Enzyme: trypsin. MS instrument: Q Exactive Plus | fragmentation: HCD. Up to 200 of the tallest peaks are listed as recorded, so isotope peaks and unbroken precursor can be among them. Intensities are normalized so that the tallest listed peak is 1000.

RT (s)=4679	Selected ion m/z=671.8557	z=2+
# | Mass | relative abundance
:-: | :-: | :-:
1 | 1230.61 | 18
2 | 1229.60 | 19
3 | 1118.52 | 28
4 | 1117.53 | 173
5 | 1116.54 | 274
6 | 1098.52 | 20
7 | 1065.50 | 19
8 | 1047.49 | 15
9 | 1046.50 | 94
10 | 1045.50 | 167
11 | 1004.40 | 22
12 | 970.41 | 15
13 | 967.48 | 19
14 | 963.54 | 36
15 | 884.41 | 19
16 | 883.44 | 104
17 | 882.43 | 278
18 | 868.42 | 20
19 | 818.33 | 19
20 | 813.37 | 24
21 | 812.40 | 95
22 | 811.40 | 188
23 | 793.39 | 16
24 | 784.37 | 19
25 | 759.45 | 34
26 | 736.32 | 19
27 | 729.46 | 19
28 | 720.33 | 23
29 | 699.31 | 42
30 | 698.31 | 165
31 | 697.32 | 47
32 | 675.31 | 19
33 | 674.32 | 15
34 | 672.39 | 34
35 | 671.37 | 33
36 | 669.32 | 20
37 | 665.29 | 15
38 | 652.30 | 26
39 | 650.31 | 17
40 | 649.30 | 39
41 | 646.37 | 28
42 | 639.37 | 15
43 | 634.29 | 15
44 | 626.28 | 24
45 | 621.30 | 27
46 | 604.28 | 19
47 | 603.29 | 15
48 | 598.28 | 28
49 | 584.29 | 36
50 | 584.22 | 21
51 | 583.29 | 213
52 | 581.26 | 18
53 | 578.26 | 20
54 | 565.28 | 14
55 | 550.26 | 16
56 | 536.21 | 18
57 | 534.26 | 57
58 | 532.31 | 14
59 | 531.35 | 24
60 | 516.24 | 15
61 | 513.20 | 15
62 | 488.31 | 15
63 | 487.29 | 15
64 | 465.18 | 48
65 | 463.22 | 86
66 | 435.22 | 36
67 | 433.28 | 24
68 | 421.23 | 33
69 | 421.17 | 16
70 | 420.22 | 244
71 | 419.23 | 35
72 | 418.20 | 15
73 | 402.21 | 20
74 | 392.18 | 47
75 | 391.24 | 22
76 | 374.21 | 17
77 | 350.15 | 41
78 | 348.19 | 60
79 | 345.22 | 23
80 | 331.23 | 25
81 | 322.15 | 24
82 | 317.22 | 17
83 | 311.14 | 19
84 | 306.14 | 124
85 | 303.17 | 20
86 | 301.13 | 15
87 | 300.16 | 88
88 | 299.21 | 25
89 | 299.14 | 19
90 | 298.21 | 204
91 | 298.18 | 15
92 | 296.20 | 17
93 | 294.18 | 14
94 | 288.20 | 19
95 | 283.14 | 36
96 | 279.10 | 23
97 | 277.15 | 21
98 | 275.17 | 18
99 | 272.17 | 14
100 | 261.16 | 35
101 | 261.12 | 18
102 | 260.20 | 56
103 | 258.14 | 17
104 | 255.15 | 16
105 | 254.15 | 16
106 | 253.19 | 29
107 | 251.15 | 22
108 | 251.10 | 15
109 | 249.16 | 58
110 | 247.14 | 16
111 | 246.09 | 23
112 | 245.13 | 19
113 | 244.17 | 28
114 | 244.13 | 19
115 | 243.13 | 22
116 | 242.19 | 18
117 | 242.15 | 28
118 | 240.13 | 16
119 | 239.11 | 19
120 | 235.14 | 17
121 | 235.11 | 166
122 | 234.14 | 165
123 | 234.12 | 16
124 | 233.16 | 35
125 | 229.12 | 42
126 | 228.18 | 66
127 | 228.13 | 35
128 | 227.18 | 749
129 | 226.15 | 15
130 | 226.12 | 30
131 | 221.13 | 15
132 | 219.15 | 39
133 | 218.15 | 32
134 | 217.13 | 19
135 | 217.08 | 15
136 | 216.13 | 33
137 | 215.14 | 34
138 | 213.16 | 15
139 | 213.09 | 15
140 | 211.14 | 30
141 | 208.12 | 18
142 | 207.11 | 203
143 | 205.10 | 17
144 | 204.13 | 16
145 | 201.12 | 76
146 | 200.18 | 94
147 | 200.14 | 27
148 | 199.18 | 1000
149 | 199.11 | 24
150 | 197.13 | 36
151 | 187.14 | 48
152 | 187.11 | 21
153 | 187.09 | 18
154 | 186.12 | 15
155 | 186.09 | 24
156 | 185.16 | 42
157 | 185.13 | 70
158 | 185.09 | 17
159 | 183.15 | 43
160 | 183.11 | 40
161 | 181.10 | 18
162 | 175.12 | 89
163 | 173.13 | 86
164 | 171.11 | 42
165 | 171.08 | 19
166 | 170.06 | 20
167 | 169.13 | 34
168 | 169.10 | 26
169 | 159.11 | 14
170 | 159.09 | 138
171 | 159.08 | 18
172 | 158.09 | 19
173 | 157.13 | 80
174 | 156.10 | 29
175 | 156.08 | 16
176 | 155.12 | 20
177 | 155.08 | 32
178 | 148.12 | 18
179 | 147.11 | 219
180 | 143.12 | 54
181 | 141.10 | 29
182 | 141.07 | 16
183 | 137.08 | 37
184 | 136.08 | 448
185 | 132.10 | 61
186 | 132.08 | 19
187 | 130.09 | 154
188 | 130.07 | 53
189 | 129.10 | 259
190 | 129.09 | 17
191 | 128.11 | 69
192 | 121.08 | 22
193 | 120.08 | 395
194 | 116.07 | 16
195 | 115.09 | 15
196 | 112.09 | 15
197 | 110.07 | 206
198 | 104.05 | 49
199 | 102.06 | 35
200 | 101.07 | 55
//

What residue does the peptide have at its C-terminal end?
K (lysine).

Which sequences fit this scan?
1. LLAYALDYWSK [almost certain]

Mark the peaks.
129.10 = y1-18, 130.09 = y1-17, 136.08 = immonium Y, 137.08 = immonium Y isotope, 147.11 = y1, 148.12 = y1 isotope, 157.13 = int LA-28, 159.09 = immonium W, 185.13 = int LA, 199.18 = a2, 200.18 = a2 isotope, 201.12 = int LD-28, 207.11 = int AY-28, 208.12 = int AY-28 isotope, 216.13 = y2-18, 227.18 = b2, 228.18 = b2 isotope, 229.12 = int LD, 234.14 = y2, 235.11 = int AY, 251.10 = int DY-28, 279.10 = int DY, 298.21 = b3, 299.21 = b3 isotope, 300.16 = int ALD, 306.14 = int AYA, 322.15 = int YW-28, 348.19 = int LAY, 350.15 = int YW, 392.18 = int LDY, 402.21 = y3-18, 419.23 = int LAYA, 420.22 = y3, 421.23 = y3 isotope, 463.22 = int YALD, 465.18 = int DYW, 532.31 = b5, 550.26 = y9-17^2+, 565.28 = y4-18, 578.26 = int LDYW, 583.29 = y4, 584.29 = y4 isotope, 698.31 = y5, 699.31 = y5 isotope, 793.39 = y6-18, 811.40 = y6, 812.40 = y6 isotope, 882.43 = y7, 883.44 = y7 isotope, 1045.50 = y8, 1046.50 = y8 isotope, 1098.52 = y9-18, 1116.54 = y9, 1117.53 = y9 isotope

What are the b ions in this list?
b2, b3 and b5.

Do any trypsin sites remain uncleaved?
No site was missed.

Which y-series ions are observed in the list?
y1, y2, y3, y4, y5, y6, y7, y8 and y9.